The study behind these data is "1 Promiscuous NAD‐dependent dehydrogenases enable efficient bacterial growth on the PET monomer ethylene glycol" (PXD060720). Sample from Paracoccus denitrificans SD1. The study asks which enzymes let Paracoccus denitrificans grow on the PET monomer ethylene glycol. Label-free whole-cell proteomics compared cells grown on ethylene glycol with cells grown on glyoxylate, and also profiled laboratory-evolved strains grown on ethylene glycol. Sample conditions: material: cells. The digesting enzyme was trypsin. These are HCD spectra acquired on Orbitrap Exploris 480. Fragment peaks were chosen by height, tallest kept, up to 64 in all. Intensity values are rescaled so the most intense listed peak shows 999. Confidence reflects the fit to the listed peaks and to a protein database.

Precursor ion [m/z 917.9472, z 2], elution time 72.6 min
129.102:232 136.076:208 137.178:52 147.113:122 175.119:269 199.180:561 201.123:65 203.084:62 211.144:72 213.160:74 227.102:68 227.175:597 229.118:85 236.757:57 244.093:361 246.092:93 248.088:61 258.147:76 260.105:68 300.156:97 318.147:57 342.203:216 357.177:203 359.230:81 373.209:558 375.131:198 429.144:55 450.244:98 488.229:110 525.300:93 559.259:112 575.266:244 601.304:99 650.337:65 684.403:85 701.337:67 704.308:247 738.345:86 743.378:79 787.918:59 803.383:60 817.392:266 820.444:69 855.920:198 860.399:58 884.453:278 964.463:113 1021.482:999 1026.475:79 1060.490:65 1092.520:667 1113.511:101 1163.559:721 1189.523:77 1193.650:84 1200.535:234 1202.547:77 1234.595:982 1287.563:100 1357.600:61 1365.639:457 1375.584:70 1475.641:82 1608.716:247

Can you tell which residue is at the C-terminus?
The residue is lysine (K).

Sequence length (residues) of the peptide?
17 residues in total.

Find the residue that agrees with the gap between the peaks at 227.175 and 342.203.
Here the gap is 115.028, a match for aspartate (D) with its residue mass of 115.027.

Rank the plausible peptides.
LLDQMAAAGFIESDPEK (prob. 0.99)

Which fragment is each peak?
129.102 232 y1-H2O
136.076 208 n/a
137.178 52 n/a
147.113 122 y1
175.119 269 n/a
199.180 561 a2
201.123 65 LD-CO internal
203.084 62 MA internal
211.144 72 n/a
213.160 74 n/a
227.102 68 PE internal
227.175 597 b2
229.118 85 LD internal
236.757 57 n/a
244.093 361 DQ internal
246.092 93 n/a
248.088 61 n/a
258.147 76 y2-H2O
260.105 68 QM internal
300.156 97 n/a
318.147 57 n/a
342.203 216 b3
357.177 203 LDQ internal
359.230 81 n/a
373.209 558 y3
375.131 198 DQM internal
429.144 55 n/a
450.244 98 n/a
488.229 110 y4
525.300 93 n/a
559.259 112 n/a
575.266 244 y5
601.304 99 b5
650.337 65 n/a
684.403 85 n/a
701.337 67 n/a
704.308 247 y6
738.345 86 y14-H2O++
743.378 79 b7
787.918 59 n/a
803.383 60 n/a
817.392 266 y7
820.444 69 n/a
855.920 198 n/a
860.399 58 n/a
884.453 278 n/a
964.463 113 y8
1021.482 999 y9
1026.475 79 n/a
1060.490 65 n/a
1092.520 667 y10
1113.511 101 n/a
1163.559 721 y11
1189.523 77 n/a
1193.650 84 n/a
1200.535 234 n/a
1202.547 77 n/a
1234.595 982 y12
1287.563 100 n/a
1357.600 61 n/a
1365.639 457 y13
1375.584 70 n/a
1475.641 82 n/a
1608.716 247 y15

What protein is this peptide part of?
LicD family protein (Pden_5030, A1BC46), residues 389 to 405.

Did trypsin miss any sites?
Missed sites: 0.